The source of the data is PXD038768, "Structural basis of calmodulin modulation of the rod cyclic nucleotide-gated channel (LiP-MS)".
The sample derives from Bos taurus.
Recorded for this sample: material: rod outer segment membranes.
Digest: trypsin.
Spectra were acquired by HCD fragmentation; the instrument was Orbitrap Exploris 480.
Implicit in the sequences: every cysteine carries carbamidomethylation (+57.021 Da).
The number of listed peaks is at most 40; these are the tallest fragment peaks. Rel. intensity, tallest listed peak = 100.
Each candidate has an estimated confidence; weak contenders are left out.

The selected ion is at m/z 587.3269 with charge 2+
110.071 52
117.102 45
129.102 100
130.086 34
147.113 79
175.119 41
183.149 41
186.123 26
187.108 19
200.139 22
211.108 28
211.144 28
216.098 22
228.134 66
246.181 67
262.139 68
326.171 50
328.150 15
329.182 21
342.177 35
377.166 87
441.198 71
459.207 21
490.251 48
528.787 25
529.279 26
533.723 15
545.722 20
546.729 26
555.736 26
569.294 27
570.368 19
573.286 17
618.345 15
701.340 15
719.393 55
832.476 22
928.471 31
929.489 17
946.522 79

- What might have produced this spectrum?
  VQNITKEDVK
Posterior probability: 99%

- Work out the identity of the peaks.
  {"y1": 147.113, "y2": 246.181, "y4": 490.251, "y5": 618.345, "y6": 719.393, "y7": 832.476, "y8": 946.522, "b2": 228.134, "b3": 342.177, "b8": 928.471, "y1-18": 129.102, "y1-17": 130.086, "y8-17": 929.489, "y9-18(2+)": 528.787, "y9-17(2+)": 529.279, "b2-17": 211.108, "a2": 200.139, "internal-NIT": 329.182}